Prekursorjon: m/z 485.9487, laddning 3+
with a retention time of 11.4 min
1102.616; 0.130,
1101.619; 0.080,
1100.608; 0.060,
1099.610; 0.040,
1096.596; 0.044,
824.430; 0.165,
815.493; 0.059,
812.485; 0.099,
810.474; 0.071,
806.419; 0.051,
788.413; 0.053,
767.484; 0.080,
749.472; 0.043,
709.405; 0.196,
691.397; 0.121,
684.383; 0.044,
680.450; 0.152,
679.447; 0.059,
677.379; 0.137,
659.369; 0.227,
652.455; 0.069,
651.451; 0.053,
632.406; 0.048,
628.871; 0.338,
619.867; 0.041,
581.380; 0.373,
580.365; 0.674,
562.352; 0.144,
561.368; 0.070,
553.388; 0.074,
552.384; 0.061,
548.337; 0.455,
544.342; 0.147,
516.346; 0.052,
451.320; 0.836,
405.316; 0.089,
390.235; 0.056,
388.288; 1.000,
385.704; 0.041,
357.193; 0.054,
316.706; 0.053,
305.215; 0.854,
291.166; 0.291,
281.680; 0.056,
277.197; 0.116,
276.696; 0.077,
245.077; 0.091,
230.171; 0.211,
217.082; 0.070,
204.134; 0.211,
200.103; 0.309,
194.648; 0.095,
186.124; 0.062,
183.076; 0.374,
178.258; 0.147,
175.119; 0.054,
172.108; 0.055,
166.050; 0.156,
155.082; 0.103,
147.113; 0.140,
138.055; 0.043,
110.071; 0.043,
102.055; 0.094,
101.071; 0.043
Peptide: AQK[+304.2071]DEEK[+304.2071]
Chance of being right: 99%
Modified residues: a TMTpro tag on K3 and a TMTpro tag on K7; Chemical formula: C50[13C]14H108N12[15N]4O21; Bonds covered: 5 of 6; Protein match: Tropomyosin alpha-1 chain (Tpm1, P58771); Position in protein: 134-140; Precursor neutral mass: 1454.824 Da
Peak identities:
305.215: whole tag
451.320: y1
580.365: y2
183.076: b2-17
628.871: y5^2+
200.103: b2
659.369: internal K[+304.2071]DE-18
709.405: y3
824.430: y4
562.352: y2-18
677.379: internal K[+304.2071]DE
691.397: y3-18
102.055: immonium E
281.680: y2-18^2+
172.108: a2
316.706: b3^2+
806.419: y4-18
632.406: b3
684.383: y6-17^2+
101.071: immonium Q
619.867: y5-18^2+

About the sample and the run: The sample was obtained from Mus musculus. Conditions of this sample: material: heart. The peptides result from digestion with trypsin. Spectra were acquired by HCD fragmentation; the instrument was Orbitrap Fusion Lumos.